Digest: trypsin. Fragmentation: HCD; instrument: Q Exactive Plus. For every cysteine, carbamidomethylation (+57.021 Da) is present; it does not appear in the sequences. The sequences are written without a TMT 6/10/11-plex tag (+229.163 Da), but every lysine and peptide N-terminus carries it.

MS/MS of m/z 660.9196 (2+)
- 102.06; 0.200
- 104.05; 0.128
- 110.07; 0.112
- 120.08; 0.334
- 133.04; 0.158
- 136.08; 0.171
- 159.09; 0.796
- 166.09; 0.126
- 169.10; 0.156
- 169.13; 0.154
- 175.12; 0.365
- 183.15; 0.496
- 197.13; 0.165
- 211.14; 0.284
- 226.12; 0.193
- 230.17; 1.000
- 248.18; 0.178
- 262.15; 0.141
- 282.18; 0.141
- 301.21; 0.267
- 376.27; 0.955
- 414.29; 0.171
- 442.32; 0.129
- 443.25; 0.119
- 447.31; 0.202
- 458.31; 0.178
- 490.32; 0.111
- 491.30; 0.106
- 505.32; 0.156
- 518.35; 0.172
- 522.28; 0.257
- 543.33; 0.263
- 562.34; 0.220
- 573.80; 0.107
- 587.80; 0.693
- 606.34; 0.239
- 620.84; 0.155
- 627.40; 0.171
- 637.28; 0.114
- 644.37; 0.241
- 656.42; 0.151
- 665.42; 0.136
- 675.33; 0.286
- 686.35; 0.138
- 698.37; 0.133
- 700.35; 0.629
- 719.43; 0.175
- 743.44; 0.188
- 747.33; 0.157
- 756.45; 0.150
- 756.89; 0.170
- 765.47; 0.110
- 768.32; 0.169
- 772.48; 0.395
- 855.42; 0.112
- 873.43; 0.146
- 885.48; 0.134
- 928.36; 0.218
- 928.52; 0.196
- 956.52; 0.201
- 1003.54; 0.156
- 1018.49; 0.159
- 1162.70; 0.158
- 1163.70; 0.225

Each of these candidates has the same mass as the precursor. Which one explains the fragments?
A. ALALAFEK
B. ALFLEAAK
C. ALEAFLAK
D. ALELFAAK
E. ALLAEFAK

ALELFAAK, candidate D.

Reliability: 0.99
Matched peaks:
230.17 cleaved tag
376.27 y1
120.08 imm F
301.21 b1
543.33 b3
447.31 y2
102.06 imm E
518.35 y3
414.29 b2
656.42 b4
665.42 y4
Probably co-isolated: VIGQEEAVNAVADAVIR (3+), giving y1 175.12, b2 442.32, y4 458.31, b4 627.40, y6 644.37, y7 743.44, b6 885.48, y9 928.52, b7 956.52